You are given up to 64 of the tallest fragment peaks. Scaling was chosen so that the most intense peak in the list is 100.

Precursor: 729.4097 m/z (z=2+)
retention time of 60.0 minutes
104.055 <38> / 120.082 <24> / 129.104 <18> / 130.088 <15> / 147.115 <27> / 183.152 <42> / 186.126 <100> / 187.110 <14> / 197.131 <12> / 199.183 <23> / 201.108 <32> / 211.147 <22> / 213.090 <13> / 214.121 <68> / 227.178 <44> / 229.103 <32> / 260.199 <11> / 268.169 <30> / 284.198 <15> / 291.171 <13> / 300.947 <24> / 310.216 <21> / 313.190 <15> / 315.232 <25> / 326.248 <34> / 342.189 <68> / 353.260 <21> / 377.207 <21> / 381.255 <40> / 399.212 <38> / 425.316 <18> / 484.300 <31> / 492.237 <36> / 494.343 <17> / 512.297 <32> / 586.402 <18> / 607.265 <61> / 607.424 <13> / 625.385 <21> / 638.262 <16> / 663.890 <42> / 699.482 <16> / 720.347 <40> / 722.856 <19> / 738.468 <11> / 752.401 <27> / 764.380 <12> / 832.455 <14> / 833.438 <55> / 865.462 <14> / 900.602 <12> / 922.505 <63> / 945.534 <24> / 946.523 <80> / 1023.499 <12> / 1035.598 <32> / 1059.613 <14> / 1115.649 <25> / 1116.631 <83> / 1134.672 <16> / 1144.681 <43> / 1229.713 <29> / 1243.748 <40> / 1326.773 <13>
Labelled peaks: {"y1 +K": 147.115, "y3 +TE": 377.207, "y4 +D": 492.237, "y5 +N(+0.98)": 607.265, "y6 +L": 720.347, "y7 +L": 833.438, "y8 +I": 946.523, "y9 +I": 1059.613, "y10 +G": 1116.631, "y11 +I": 1229.713, "y12 +P": 1326.773, "y12++": 663.890, "b2 +MP": 229.103, "b3 +I": 342.189, "b4 +G": 399.212, "b5 +I": 512.297, "b6 +I": 625.385, "b7 +L": 738.468, "y1-H2O": 129.104, "y1-NH3": 130.088, "a2": 201.108, "a5": 484.300, "PI-CO internal": 183.152, "II-CO internal": 199.183, "PI internal": 211.147, "II internal": 227.178, "PIG internal": 268.169, "IGI internal": 284.198, "PIGI internal": 381.255, "PIGII internal": 494.343, "PIGIIL internal": 607.424, "immonium M": 104.055}
ID: MPIGIILLN(+0.98)DTEK
Confidence: 99%
Alternatives: n/a
Modifications: deamidation on N9; Calculated monoisotopic mass: 1456.7847 Da; Precursor mass error: +13.8 ppm; Bonds covered: 11 of 12; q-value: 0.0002; Precursor neutral mass: 1456.805 Da

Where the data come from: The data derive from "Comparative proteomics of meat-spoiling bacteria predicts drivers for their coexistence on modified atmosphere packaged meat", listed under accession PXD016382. The proteins underwent trypsin digestion. Fragmentation was carried out by HCD, with Q Exactive HF-X as the instrument.